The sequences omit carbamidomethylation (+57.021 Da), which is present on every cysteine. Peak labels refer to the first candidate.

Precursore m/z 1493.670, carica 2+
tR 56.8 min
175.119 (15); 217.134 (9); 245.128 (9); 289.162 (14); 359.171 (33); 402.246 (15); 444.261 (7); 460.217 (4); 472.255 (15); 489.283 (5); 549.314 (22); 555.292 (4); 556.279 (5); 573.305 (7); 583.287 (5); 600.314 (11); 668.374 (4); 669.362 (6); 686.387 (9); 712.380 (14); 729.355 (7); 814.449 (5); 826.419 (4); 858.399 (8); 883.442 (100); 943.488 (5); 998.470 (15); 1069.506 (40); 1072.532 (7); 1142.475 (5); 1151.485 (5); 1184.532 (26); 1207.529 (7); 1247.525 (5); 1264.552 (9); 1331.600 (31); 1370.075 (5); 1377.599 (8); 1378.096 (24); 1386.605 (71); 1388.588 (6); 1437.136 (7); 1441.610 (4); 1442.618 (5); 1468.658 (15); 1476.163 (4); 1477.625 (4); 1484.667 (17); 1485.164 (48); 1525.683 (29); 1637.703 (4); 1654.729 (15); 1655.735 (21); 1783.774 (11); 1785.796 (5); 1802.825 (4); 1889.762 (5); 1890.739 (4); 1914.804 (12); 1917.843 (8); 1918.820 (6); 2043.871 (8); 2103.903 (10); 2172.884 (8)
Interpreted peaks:
y1 175.119
internal-PF-CO 217.134
internal-PF 245.128
y2 289.162
internal-PFN 359.171
y3 402.246
internal-TPFN 460.217
internal-PFNL 472.255
y4 549.314
b5-H2O 555.292
b5-NH3 556.279
b5 573.305
internal-PFNLQ 600.314
b6-H2O 668.374
b6-NH3 669.362
b6 686.387
y5 712.380
internal-PFNLQE 729.355
b7 814.449
y6 826.419
y7 883.442
b8 943.488
y8 998.470
y9 1069.506
b9 1072.532
y19-NH3++ 1142.475
y10 1184.532
y20++ 1207.529
y21++ 1264.552
y11 1331.600
y23-H2O++ 1377.599
y23-NH3++ 1378.096
y23++ 1386.605
y24++ 1437.136
y12 1468.658
precursor-H2O++ 1484.667
precursor-NH3++ 1485.164
y13 1525.683
y14 1654.729
b14 1655.735
y15 1783.774
b15-NH3 1785.796
b15 1802.825
y16 1914.804
b16 1917.843
y17 2043.871
b18 2103.903
y18 2172.884
Proposed sequence: ITPFNLQEEMEEGHFDADGNYFLNR
Assignment confidence: secure
Chemical formula: C132H188N34O44S | Theoretical neutral mass: 2985.3239 Da | Protein match: CD2 antigen cytoplasmic tail-binding protein 2 (CD2BP2, O95400) | Protein positions: 87-111 | Organism: Homo sapiens | Measured neutral mass: 2985.325 Da

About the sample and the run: In terms of species, the sample is from Homo sapiens. The proteins had been digested by trypsin. Peptide fragmentation: HCD.